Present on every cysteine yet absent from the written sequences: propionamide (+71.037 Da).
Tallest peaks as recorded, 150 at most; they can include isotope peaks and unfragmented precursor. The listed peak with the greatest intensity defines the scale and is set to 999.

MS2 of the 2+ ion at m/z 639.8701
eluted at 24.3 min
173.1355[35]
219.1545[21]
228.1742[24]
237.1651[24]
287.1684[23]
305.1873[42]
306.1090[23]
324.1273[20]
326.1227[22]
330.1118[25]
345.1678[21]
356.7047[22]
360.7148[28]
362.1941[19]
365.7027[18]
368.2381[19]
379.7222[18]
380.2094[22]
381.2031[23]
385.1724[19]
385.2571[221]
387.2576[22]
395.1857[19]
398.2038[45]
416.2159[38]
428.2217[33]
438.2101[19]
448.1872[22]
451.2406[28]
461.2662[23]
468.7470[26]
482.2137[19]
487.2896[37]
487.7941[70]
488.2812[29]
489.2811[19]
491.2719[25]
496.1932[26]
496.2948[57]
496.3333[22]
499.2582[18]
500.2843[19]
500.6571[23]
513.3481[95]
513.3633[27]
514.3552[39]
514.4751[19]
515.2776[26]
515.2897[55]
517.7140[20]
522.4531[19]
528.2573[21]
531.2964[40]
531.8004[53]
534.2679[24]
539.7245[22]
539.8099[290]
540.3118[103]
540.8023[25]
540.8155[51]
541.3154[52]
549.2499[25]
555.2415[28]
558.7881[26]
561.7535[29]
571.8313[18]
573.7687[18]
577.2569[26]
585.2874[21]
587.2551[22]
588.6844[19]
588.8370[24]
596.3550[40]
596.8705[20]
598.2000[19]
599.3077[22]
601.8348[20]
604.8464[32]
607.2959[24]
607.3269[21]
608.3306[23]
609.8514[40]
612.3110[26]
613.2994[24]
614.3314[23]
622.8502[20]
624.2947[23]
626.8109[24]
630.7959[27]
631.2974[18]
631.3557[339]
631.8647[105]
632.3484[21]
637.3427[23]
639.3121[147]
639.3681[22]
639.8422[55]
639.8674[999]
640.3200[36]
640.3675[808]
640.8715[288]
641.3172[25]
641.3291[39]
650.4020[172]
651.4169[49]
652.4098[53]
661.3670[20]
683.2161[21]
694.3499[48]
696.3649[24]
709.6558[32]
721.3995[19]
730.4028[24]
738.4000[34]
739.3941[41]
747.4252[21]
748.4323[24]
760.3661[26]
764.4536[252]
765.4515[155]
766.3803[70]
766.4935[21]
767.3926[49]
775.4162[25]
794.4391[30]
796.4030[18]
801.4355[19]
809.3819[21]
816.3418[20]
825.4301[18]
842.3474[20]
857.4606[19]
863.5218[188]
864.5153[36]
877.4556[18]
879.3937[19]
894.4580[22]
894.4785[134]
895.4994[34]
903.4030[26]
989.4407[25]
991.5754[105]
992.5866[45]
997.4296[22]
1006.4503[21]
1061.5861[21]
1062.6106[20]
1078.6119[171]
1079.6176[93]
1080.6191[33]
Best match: SISQVNHKPLR
Assignment confidence: 0.99
Modified residues: none
Calculated mass: 1277.7204 Da
Share of listed intensity explained: 62%
From protein: Flotillin-1 (FLOT1, O75955)
Residues: 415-425
Protein's organism: Homo sapiens
Precursor neutral mass: 1277.726 Da
Residues the ladder does not order: P9-R11
Annotated peaks: 385.2571 -> y(3); 513.3481 -> y(4); 650.4020 -> y(5); 764.4536 -> y(6); 863.5218 -> y(7); 991.5754 -> y(8); 496.2948 -> y(8)^2; 1078.6119 -> y(9); 539.8099 -> y(9)^2; 596.3550 -> y(10)^2; 416.2159 -> b(4); 515.2776 -> b(5); 766.3803 -> b(7); 894.4785 -> b(8); 496.3333 -> y(4)-17; 747.4252 -> y(6)-17; 1061.5861 -> y(9)-17; 531.2964 -> y(9)-17^2; 398.2038 -> b(4)-18; 612.3110 -> b(6)-17; 877.4556 -> b(8)-17; 487.2896 -> a(5); 631.3557 -> prec-17^2; 639.8674 -> prec^2; 514.3552 -> y(4) isotope; 531.8004 -> y(9)-17^2 isotope; 540.3118 -> y(9)^2 isotope; 540.8155 -> y(9)^2 2nd isotope; 541.3154 -> y(9)^2 3rd isotope; 640.3675 -> prec^2 isotope; 640.8715 -> prec^2 2nd isotope; 765.4515 -> y(6) isotope; 992.5866 -> y(8) isotope; 1079.6176 -> y(9) isotope; 1080.6191 -> y(9) 2nd isotope

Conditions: Sample origin: Homo sapiens. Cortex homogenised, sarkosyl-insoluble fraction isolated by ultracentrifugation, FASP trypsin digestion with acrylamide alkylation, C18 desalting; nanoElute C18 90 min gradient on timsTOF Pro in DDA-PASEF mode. Conditions of this sample: material: cerebral cortex; clinical group: chronic traumatic encephalopathy; extract: sarkosyl-insoluble fraction. The protein sample was treated with trypsin for digestion. Instrument for these spectra: timsTOF Pro.